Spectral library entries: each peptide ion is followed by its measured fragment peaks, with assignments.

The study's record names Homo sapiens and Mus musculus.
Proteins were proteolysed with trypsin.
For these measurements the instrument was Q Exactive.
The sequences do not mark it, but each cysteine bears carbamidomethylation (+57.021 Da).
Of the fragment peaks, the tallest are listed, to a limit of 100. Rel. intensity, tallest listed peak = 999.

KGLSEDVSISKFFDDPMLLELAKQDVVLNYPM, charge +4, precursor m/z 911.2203
```
270.180;245
274.092;267
292.100;100
314.169;87 int ELA
325.184;109
327.201;81 int VLN
343.159;81 int QDV
383.262;160
410.173;272 y3
442.725;229
560.260;327
622.297;95
630.304;122 b6
674.300;310
690.373;97
719.875;94 b13^2+
729.372;139 b7
732.450;82
754.435;110
776.902;100
777.387;169 b14^2+
787.380;92
816.409;82 b8
834.908;405 b15^2+
837.434;137
849.930;128
854.422;79
855.446;122 b23^3+
883.446;87 b16^2+
884.440;999
891.425;83
892.453;110
902.942;79
919.481;111
929.489;277 b9
931.467;95
936.484;255 b25^3+
937.133;219
948.951;309 b17^2+
952.466;118
953.449;110
960.503;176
961.488;90
967.458;80
969.487;166 b26^3+
977.002;272
984.507;121
993.455;128
996.498;119 b18-H2O^2+
1002.521;110 b27^3+
1005.502;380 b18^2+
1009.513;165
1013.501;124
1014.521;79
1016.521;192 b10
1025.501;89
1033.536;107
1037.502;90
1041.516;155
1050.535;214
1052.506;117
1053.526;140 b19-NH3^2+
1062.038;190 b19^2+
1069.518;388
1078.548;140
1081.528;89
1089.532;143
1090.534;159
1107.562;95
1126.556;355 b20^2+
1133.572;138
1139.593;85
1144.592;126
1145.567;120
1154.558;102
1163.581;105
1164.596;640
1183.093;171 b21^2+
1183.600;292 b21^2+ 13C
1191.560;85
1194.587;89
1200.563;261
1209.579;175
1218.621;280 b22^2+
1221.652;182
1222.127;111
1222.602;115
1273.636;87
1274.636;168
1323.654;118
1347.660;91
1356.163;96
1379.684;113
1389.669;156
1404.723;92 y24-H2O^2+
1453.739;112 b26^2+
1503.778;98
1553.775;106 b14
1638.848;89
1668.790;156 b15
```
Probability correct: 0.99

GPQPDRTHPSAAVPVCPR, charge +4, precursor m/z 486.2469
```
136.075;137
147.112;57
149.023;44
155.081;69 b2
158.092;40 y1-NH3
160.042;24
169.133;200 int VP-CO
172.108;27
173.128;126
175.118;201 y1
178.053;99
178.979;39
183.981;32
185.092;31 int PS
186.087;23
187.143;40
191.163;103
197.128;65 int VP
200.102;39
201.123;78
206.030;30
210.024;267
212.019;23
212.041;33
215.138;26
225.991;23
228.134;28
234.025;28
237.907;40
237.992;50
238.117;38 int PSA-H2O
255.144;62 a3
256.002;74
256.055;26
256.128;91 int PSA
272.170;157 y2
299.171;34
301.139;35
307.674;26
314.664;511 y5^2+
327.165;98 int PSAA
332.175;23
357.159;42 int PVC
370.685;28
382.186;26 b11^3+
384.194;45
415.172;57 y3-NH3
431.712;29
432.200;587 y3
445.218;147 b8^2+
464.693;30
466.058;48
475.246;27
477.780;23
480.237;41
481.259;27
488.767;24
496.769;29
515.246;49
523.263;28
528.255;100 b10-H2O^2+
529.265;24
531.269;382 y4
537.255;156 b10^2+
537.765;107
538.278;44
548.242;29
557.540;32
558.777;91
563.772;235 b11-H2O^2+
572.775;393 b11^2+
585.047;25
585.299;51
585.553;30
593.293;32
594.300;130 int PQPDR
599.294;57 b12-H2O^2+
608.295;999 b12^2+
628.321;815 y5
643.830;105
648.835;25
651.335;37
651.851;24
657.830;294 b13^2+
671.342;34
672.367;29
673.360;52
679.854;65
689.397;36
707.366;30
752.375;28
755.398;29
772.431;48
773.421;27
786.443;40
790.335;24
861.439;30
889.425;257 b8
891.420;31
933.449;68
```
Probability correct: 0.99

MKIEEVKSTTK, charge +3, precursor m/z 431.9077
```
97.710;16
98.984;92
101.071;19
101.107;27 immonium K
102.055;30 immonium E
104.053;290 immonium M
110.071;35
112.087;16
114.055;21
115.051;14
120.081;45
129.102;999 y1-H2O
130.086;98 y1-NH3
136.075;100
142.110;13
147.112;125 y1
171.113;14
173.128;11
175.118;62
185.165;18
187.144;24
197.128;12
197.164;24
200.139;21
208.953;27
210.025;16
212.102;22
215.122;18
215.139;54 int IE-CO
218.150;25
222.151;11
223.111;18
226.155;25
228.169;12 int VK
230.147;12 y2-H2O
231.098;11 int EE-CO
242.185;14 int KI
243.113;15 b2-NH3
243.135;89 int IE
248.160;31 y2
259.093;12 int EE
260.143;52 b2
262.151;17
282.671;21 y5^2+
332.204;82 y6^2+
345.976;16
347.679;12
349.178;13
360.029;16
361.027;33
362.025;92
372.177;34 int IEE
373.222;27 b3
382.551;24
387.722;42 y7-H2O^2+
398.206;12
400.217;12
400.897;21
406.203;22
415.906;26
416.034;14
416.238;31
418.228;26 y4-H2O
425.903;14 precursor-H2O^3+
426.232;22 precursor-NH3^3+
426.571;22
436.239;127 y4
443.297;77
447.082;12
452.243;53 y8-H2O^2+
461.247;39 y8^2+
463.225;24
471.247;20 int IEEV
485.251;24
488.258;13
490.777;13
500.276;19
510.266;18
517.789;225 y9^2+
520.243;20
528.279;55
541.285;15
544.261;13
549.782;15
556.381;15
564.336;70 y5
572.829;27 y10-H2O^2+
573.323;32 y10-NH3^2+
581.299;14
581.837;193 y10^2+
611.133;11
631.309;36 b5
663.406;43 y6
730.376;16 b6
739.374;27
774.435;18 y7-H2O
792.443;90 y7
921.485;95 y8
1034.580;17 y9
1035.553;12
```
Probability correct: 0.99

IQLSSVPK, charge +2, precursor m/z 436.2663
```
69.070;30
70.065;126 immonium P
71.086;12
72.081;168 immonium V
74.060;31
84.045;42 immonium Q-NH3
84.081;138 immonium K-NH3
85.011;39
86.097;999 immonium L/I
87.055;12
88.040;13
92.017;22
98.984;21
101.071;33 immonium Q
101.107;14 immonium K
102.055;30
104.053;25
110.071;57
115.021;13
116.070;12
120.081;70
129.102;146 y1-H2O
130.049;11
130.086;24 y1-NH3
131.117;175
134.027;41
134.993;21
136.075;40
147.112;58 y1
149.023;12
153.003;13
157.083;13
160.042;12
169.133;11 int VP-CO
173.128;36 int LS-CO
175.118;60
178.053;108
185.165;24
187.143;50
192.998;12
197.128;22 int VP
201.123;17 int LS
205.035;15
207.112;98
208.096;20
210.024;205
211.009;21
212.020;18
214.154;32 a2
223.045;12
225.024;21
225.122;71 b2-NH3
226.154;53 y2-H2O
228.649;12
235.107;11
242.149;184 b2
244.165;370 y2
260.105;11
268.000;10
270.144;27 int LSS-H2O
288.154;14 int LSS
295.112;13
341.218;12
343.232;16 y3
359.230;14
369.212;19
370.717;91 y7-H2O^2+
379.722;11 y7^2+
381.174;16
430.266;23 y4
441.572;12
441.905;21
452.246;11
456.290;17
480.248;16
497.271;20
508.922;12
509.257;45
509.589;18
515.280;15
517.296;66 y5
630.380;181 y6
634.351;36
637.327;24
741.411;35 y7-NH3
758.440;36 y7
```
Probability correct: 0.99

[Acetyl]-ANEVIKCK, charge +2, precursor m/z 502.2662
```
70.066;266
72.081;298 immonium V
74.060;39
84.045;86 immonium E-H2O
84.081;880 immonium K-NH3
86.060;126 a1
86.097;925 immonium L/I
87.055;285 immonium N
88.039;45
101.071;46
101.107;85 immonium K
102.055;106 immonium E
104.052;36
110.071;91
114.055;395 b1
120.080;184
127.086;105
129.065;39
129.102;999 y1-H2O
130.086;154 y1-NH3
133.043;34 immonium C(cam)
136.076;49
143.117;61
147.112;289 y1
155.081;309
171.113;87
173.128;34
175.118;115
178.053;33
180.010;34
187.107;48
189.086;42
199.179;36
201.122;48
203.117;90
210.024;57
212.138;33
216.098;70
226.082;63
228.097;327 b2
230.149;40
242.185;51
244.092;295
244.164;37
255.144;54
260.195;42
270.143;41
272.171;58
289.131;74 y2-H2O
299.061;61
302.148;126
307.142;427 y2
329.143;42 a3
340.110;58 b3-NH3
343.159;58 int NEV
343.206;82
357.139;377 b3
379.714;88 y6-H2O^2+
388.720;75 y6^2+
402.216;36 int IKC
407.707;40
411.185;48
417.221;36
427.730;80
428.223;62
435.236;236 y3
437.229;66 y7-NH3^2+
445.189;43
445.741;218 y7^2+
456.205;127 b4
458.235;56
493.256;41 precursor-H2O^2+
493.758;186
499.296;74
507.261;66
516.596;102
516.930;82
533.254;45
544.962;60
548.321;299 y4
573.294;39
581.971;78
582.307;60
628.339;66
630.281;134
647.389;307 y5
701.320;158
715.468;49
719.318;112
745.374;33
758.419;53 y6-H2O
775.408;283
776.436;130 y6
777.420;35
794.468;43
848.379;47
858.440;38
876.455;308
889.414;64
890.445;68
```
Probability correct: 0.99

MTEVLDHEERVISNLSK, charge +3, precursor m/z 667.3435
```
147.113;77 y1
155.081;75
159.092;33
159.113;62
160.042;64
160.079;99
170.060;22
175.119;50
176.020;65
178.053;479
179.037;261
179.052;27
183.149;26
185.164;36
187.107;43
192.014;27
192.998;30
194.030;43
201.123;30
205.100;95 a2
210.025;999
211.008;146
212.021;167
212.040;74
213.087;23
215.084;44 b2-H2O
216.098;30
217.080;26
220.926;35
226.986;22
229.117;22
231.097;23
233.094;60 b2
234.144;59 y2
239.094;21
242.981;147
244.164;48
244.976;91
251.174;24
262.056;28
268.163;21
268.996;30
273.118;23
284.990;27
286.987;31
298.942;21
344.126;60 b3-H2O
355.069;48
359.028;198
362.135;32 b3
429.085;49
436.984;24
438.985;42
474.735;64
514.265;23
527.245;33
548.301;29 y5
583.980;31
595.313;23
623.658;32 y16^3+
624.325;30
635.327;23
645.336;39
656.351;90 y11^2+
661.664;45 precursor-NH3^3+
663.342;24
677.335;24
693.347;26
713.866;70 y12^2+
751.381;31
751.873;25
758.893;37
765.374;27
770.407;113 y13^2+
802.404;84
802.916;66
811.937;25
818.920;24
819.438;25
819.938;126 y14^2+
827.396;26 b14^2+
827.909;24
839.348;33
857.421;22
857.926;31
858.431;51
866.438;60
866.941;87
875.451;73 y15-H2O^2+
884.464;148 y15^2+
922.974;30
926.484;25 y16-NH3^2+
934.993;125 y16^2+
948.465;41
949.957;24
951.479;27
952.434;46
1053.491;24
1066.500;36
1072.520;25
```
Probability correct: 0.99